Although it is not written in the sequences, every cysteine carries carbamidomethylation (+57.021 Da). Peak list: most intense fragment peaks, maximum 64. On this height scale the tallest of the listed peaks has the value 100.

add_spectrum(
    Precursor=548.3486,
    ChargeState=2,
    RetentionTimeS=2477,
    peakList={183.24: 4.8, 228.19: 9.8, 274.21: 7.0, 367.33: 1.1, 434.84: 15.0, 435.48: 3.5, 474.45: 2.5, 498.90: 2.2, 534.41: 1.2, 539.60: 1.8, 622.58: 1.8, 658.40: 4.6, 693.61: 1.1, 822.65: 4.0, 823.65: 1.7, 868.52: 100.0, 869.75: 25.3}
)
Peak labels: y2 274.21, y4 474.45, y6 658.40, y8 868.52, y8++ 434.84, y9++ 498.90, b2 228.19, b6 622.58, b7 693.61, b8 822.65, b5-NH3 534.41, b8 M+1 823.65
Best hit: VKPLLAAEVR 0.99
Calculated mass: 1094.6812 Da; Precursor error: +1.3 ppm; Matched intensity: 81%; Precursor neutral mass: 1094.683 Da; Termini: one end was not made by the enzyme

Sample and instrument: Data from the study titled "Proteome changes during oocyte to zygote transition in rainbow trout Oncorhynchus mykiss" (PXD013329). The sample under study is from Oncorhynchus mykiss. The study measures proteome changes in rainbow trout eggs across the oocyte-to-zygote transition using label-free quantification. Eggs from six females were sampled unfertilized and at 50 min, 200 min and 15 h after fertilization. Experimental condition: material: egg; extract: 1% SDS lysate, in-gel trypsin digest. Digestion was done with trypsin. The spectra come from LTQ Orbitrap Elite, and fragmentation was by CID. The fragment scans are low resolution (about ±0.5 m/z).